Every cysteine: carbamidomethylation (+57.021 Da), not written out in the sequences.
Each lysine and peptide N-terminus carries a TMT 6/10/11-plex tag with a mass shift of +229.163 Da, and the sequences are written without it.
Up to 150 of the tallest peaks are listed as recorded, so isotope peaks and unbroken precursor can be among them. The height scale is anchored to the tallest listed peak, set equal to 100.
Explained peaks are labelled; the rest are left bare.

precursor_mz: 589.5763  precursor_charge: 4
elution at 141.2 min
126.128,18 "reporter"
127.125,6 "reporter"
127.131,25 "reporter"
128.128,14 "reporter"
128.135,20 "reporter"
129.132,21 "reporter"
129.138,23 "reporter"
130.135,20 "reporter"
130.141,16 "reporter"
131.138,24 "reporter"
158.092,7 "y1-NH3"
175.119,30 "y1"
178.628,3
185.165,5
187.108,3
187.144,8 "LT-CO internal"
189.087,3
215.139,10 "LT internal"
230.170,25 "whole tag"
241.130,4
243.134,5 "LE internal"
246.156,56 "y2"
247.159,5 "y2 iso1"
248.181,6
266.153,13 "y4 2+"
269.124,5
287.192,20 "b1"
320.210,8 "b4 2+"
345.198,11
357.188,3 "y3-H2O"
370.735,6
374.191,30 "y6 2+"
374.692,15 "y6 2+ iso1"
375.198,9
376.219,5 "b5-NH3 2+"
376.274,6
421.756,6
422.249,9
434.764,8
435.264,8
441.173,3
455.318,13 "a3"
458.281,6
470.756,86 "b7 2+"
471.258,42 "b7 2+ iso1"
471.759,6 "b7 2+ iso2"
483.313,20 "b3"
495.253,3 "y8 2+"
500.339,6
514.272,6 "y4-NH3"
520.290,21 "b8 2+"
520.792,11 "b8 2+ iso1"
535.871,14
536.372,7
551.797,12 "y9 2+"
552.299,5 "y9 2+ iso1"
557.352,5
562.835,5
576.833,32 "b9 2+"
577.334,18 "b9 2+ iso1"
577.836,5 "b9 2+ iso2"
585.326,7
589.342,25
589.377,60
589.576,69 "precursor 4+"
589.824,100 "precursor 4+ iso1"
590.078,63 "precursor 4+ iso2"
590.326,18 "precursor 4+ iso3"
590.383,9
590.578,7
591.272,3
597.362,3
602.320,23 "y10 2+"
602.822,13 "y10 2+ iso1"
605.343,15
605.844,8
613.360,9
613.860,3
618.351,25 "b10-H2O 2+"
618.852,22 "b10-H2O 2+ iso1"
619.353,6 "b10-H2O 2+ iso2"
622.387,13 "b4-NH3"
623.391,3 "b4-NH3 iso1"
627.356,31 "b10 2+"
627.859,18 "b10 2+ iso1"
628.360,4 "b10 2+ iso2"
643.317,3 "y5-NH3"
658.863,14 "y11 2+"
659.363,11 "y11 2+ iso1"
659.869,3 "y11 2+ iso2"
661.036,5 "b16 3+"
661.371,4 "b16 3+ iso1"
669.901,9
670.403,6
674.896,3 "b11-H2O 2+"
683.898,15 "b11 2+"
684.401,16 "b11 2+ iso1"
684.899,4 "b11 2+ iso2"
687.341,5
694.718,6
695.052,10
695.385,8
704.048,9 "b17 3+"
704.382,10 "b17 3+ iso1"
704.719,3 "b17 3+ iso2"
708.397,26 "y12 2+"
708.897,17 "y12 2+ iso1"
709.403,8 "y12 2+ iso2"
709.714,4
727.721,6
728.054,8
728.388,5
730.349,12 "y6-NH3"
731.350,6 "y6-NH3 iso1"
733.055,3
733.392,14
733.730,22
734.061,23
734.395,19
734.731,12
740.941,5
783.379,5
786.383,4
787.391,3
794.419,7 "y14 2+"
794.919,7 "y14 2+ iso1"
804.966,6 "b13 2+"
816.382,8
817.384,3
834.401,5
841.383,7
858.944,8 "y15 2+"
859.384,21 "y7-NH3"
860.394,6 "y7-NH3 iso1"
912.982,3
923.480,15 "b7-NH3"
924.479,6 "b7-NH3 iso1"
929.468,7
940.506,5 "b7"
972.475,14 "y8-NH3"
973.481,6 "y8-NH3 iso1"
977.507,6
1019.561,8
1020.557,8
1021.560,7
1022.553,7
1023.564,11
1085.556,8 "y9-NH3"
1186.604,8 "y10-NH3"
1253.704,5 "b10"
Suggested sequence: GPVREGDVLTLLESEREAR (almost certain, 99%)
Monoisotopic mass: 2354.2757 Da
From protein: Small ribosomal subunit protein eS28 (RPS28, P62857)
Order not shown by the fragments: P2-V3, G6-D7, L12-E13, S14-E15

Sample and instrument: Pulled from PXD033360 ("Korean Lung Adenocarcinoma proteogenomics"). Species sampled: Homo sapiens. Digestion was done with trypsin. Instrument used: Q Exactive. Fragmentation used: HCD.